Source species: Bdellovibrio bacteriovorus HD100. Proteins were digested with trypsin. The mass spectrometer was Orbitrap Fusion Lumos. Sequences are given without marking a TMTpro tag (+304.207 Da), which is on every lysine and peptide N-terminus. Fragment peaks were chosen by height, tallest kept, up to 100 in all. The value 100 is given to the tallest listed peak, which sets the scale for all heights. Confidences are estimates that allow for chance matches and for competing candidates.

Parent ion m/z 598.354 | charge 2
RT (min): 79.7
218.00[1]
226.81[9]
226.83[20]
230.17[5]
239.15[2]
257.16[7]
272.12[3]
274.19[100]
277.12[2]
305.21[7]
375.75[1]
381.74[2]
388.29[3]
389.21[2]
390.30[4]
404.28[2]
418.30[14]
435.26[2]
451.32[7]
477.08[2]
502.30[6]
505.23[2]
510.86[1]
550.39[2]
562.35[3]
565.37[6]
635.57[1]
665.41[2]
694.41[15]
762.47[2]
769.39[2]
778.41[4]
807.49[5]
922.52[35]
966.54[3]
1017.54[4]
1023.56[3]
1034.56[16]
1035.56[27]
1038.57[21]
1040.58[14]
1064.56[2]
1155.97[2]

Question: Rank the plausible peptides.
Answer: LFELDVR
Conf.: 0.98

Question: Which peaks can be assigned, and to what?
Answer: y_2 +VR 274.19 | y_3 +D 389.21 | y_4 +L 502.30 | y_6 +FE 778.41 | b_1 +L 418.30 | b_2 +F 565.37 | b_3 +E 694.41 | b_4 +L 807.49 | b_5 +D 922.52 | y_2-NH3 257.16 | a_1 390.30 | int FE 277.12 | int FELD 505.23 | cleaved tag 305.21

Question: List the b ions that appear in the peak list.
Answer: b1, b2, b3, b4 and b5.

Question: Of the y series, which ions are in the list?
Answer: y2, y3, y4 and y6.

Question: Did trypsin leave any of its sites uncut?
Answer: No missed cleavages.

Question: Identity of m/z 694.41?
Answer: It is b_3 at m/z 694.41: the first 3 residues (LFE), charge 1+.